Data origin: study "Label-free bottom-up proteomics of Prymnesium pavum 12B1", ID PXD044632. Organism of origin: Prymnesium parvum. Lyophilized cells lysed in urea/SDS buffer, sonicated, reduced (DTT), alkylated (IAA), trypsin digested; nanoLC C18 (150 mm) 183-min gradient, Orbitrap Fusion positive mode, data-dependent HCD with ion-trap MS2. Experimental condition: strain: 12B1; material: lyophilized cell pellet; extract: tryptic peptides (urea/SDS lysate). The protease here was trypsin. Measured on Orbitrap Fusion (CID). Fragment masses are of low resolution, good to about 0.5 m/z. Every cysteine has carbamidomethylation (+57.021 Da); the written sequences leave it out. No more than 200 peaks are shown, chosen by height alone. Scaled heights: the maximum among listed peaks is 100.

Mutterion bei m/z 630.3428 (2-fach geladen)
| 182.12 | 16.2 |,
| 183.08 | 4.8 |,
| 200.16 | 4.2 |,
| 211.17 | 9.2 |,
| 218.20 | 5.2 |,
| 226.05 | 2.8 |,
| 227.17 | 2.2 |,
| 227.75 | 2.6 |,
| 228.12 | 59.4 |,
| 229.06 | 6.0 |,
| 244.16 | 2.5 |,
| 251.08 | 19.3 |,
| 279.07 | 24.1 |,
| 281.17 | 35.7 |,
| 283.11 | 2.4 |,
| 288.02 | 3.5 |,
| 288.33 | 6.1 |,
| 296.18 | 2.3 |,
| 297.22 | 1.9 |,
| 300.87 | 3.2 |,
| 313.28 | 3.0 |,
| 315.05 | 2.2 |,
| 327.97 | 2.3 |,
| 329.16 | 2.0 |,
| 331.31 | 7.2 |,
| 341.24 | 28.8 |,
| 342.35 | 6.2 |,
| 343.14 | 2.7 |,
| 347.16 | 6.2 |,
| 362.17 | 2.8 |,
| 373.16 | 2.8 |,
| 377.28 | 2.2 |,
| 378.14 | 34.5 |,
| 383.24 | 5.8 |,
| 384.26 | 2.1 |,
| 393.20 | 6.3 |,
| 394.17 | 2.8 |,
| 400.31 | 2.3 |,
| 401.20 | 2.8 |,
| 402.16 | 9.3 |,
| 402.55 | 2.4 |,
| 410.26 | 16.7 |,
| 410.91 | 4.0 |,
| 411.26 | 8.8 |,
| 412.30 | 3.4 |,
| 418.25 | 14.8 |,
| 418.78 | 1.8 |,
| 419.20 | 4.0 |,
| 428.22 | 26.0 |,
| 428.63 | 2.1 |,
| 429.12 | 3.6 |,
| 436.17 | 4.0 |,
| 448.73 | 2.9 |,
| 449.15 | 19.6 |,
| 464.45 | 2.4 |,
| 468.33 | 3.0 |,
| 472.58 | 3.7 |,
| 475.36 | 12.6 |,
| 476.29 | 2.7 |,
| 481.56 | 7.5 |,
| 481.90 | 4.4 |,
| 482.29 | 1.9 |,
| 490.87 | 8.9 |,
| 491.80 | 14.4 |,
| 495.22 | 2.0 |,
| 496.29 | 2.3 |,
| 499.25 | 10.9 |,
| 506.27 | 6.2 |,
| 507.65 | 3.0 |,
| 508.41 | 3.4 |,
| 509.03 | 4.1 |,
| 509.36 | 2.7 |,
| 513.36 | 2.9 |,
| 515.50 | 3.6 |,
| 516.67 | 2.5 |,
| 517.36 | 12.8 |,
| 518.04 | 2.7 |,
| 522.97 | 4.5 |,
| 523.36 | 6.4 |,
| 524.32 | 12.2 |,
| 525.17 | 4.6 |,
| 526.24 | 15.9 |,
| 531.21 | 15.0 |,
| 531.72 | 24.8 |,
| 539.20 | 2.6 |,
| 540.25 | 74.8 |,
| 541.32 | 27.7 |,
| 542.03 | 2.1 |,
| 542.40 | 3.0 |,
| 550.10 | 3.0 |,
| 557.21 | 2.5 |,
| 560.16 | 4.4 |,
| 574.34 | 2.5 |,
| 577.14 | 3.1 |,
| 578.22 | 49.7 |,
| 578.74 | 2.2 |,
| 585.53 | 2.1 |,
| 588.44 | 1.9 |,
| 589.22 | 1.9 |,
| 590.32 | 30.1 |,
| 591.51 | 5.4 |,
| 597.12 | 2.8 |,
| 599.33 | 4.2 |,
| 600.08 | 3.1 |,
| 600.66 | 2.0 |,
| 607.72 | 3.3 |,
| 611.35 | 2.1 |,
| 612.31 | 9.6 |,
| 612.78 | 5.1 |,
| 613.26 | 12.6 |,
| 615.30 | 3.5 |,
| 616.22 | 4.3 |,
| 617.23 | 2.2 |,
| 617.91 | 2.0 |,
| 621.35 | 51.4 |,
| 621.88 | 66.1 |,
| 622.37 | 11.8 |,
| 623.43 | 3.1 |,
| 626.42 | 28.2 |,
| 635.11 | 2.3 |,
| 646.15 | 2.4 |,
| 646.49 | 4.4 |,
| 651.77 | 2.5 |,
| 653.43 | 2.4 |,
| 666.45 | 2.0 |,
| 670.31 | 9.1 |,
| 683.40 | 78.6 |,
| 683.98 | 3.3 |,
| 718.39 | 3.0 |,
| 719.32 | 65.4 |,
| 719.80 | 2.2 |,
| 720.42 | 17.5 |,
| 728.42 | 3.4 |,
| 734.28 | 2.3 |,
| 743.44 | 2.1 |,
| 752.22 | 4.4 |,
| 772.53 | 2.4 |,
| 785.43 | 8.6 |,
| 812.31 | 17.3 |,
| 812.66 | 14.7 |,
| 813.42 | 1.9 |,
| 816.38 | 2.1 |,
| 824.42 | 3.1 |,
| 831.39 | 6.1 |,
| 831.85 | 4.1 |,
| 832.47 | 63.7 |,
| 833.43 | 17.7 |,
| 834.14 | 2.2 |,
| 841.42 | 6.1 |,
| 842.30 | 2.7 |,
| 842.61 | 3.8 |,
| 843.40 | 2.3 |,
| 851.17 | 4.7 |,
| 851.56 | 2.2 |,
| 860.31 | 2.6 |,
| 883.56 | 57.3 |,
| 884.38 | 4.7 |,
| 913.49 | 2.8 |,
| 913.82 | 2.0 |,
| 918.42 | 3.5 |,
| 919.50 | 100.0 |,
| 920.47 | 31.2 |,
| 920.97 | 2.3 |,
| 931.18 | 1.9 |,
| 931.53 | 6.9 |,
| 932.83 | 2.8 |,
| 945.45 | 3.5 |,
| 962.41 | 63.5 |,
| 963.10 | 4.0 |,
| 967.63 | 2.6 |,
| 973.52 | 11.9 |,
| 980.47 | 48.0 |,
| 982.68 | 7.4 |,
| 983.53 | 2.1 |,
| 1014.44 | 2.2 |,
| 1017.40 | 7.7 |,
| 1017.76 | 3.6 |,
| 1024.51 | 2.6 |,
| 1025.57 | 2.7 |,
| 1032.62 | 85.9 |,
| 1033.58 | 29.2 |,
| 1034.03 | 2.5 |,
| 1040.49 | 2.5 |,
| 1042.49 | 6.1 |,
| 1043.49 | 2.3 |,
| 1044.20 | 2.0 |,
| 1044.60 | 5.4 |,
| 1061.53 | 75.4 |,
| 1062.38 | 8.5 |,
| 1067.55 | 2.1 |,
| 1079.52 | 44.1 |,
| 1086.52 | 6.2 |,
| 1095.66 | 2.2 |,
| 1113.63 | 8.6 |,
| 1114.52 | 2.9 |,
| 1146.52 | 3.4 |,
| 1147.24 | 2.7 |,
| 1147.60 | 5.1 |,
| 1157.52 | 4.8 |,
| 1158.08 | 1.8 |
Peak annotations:
218.20: y2 +AK
331.31: y3 +I
418.25: y4 +S
475.36: y5 +G
590.32: y6 +D
719.32: y7 +E
832.47: y8 +L
919.50: y9 +S
1032.62: y10 +L
228.12: b2 +IN
341.24: b3 +L
428.22: b4 +S
541.32: b5 +L
670.31: b6 +E
785.43: b7 +D
1042.49: b10 +GSI
1113.63: b11 +A
211.17: b2-NH3
410.26: b4-H2O
523.36: b5-H2O
524.32: b5-NH3
824.42: b8-H2O
1024.51: b10-H2O
1025.57: b10-NH3
513.36: a5
621.35: precursor-H2O(2+)
476.29: y5 isotope
525.17: b5-NH3 isotope
591.51: y6 isotope
833.43: y8 isotope
920.47: y9 isotope
1033.58: y10 isotope
1043.49: b10 isotope
1114.52: b11 isotope
Matches: {"INLSLEDGSIAK": "99%"}
Mods: none
Formula: C54H94N14O20
Precursor error: -4.6 ppm
Intensity explained: 35%
Bond coverage: 10 of 11
Protein: phosphoglycerate mutase (2,3-diphosphoglycerate-independent) (AB1Y20_001712, A0AB34KCV0)
Species: Prymnesium parvum
Precursor neutral mass: 1258.671 Da
Residues whose order the peaks leave open: I1-N2